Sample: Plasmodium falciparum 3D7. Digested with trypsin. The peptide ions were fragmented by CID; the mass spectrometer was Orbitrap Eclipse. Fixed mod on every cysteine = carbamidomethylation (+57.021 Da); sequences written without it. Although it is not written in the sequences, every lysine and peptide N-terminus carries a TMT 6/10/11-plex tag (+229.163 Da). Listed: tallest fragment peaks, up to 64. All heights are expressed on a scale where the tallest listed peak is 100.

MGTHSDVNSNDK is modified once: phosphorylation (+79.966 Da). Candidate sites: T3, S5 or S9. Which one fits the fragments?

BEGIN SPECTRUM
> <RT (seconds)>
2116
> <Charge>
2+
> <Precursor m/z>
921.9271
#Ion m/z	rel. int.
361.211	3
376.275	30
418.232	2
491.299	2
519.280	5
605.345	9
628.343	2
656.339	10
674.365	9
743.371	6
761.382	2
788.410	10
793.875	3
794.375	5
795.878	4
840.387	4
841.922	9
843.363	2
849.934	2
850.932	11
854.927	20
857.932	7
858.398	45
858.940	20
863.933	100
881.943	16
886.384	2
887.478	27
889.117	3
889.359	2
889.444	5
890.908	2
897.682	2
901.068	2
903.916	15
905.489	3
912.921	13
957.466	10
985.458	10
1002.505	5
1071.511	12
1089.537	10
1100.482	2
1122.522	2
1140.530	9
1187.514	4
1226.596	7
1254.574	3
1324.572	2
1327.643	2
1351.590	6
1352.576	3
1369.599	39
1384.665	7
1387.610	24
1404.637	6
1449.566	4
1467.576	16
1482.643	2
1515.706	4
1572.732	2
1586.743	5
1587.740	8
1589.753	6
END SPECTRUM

Judged by b6 at 858.398, y6 at 985.458 and b8 at 1071.511, the fit is to S9 and not to S5. Ion(s) b6 at 858.398, y6 at 985.458 and b8 at 1071.511: match for S9, no match for T3. The modification sits at S9, so the peptide is MGTHSDVNS[Phospho]NDK.

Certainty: near certain
Annotation: 376.275 (y1); 491.299 (y2); 605.345 (y3); 886.384 (y5); 985.458 (y6); 1100.482 (y7); 1187.514 (y8); 1324.572 (y9); 1482.643 (y11); 361.211 (b1); 418.232 (b2); 519.280 (b3); 656.339 (b4); 743.371 (b5); 858.398 (b6); 957.466 (b7); 1071.511 (b8); 1467.576 (b11); 674.365 (y4-H3PO4); 788.410 (y5-H3PO4); 887.478 (y6-H3PO4); 1002.505 (y7-H3PO4); 1089.537 (y8-H3PO4); 1226.596 (y9-H3PO4); 1327.643 (y10-H3PO4); 1384.665 (y11-H3PO4); 840.387 (b6-H2O); 1140.530 (b9-H3PO4); 1254.574 (b10-H3PO4); 1369.599 (b11-H3PO4); 1449.566 (b11-H2O); 628.343 (a4); 912.921 (prec-H2O^2)